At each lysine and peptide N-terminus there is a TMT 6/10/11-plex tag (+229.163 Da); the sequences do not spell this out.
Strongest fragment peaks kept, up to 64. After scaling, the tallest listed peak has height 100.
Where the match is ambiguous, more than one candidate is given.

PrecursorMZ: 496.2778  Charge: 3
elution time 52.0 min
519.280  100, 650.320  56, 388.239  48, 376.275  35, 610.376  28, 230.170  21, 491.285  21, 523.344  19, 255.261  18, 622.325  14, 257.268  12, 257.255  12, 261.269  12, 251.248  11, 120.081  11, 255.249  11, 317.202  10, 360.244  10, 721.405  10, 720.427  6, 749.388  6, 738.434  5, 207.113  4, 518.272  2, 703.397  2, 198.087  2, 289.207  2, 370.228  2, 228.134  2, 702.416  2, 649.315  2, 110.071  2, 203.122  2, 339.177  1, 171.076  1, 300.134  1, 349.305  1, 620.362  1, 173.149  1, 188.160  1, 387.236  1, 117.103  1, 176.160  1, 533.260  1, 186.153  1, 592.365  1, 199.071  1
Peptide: SAMMVQSFK
Estimated probability: 99%
Modifications: only the fixed ones
Calculated mass: 1485.8089 Da
Precursor mass error: +1.8 ppm
Share of listed intensity explained: 79%
Bond coverage: 8 of 8
Protein: Oil body-associated protein 2A (KIW84_015179, A0A9D5BQ22)
Interpreted peaks: 376.28 (y1), 523.34 (y2), 610.38 (y3), 738.43 (y4), 317.20 (b1), 388.24 (b2), 519.28 (b3), 650.32 (b4), 749.39 (b5), 592.37 (y3-H2O), 720.43 (y4-H2O), 721.41 (y4-NH3), 370.23 (b2-H2O), 289.21 (a1), 360.24 (a2), 491.29 (a3), 622.33 (a4), 228.13 (internal VQ), 120.08 (F immonium), 230.17 (whole tag)

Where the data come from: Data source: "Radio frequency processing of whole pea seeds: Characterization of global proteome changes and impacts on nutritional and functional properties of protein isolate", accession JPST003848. The sample analysed here came from Lathyrus oleraceus subsp. oleraceus. Sample details: material: seed protein isolate. Digestion was done with trypsin. Which instrument? Q Exactive.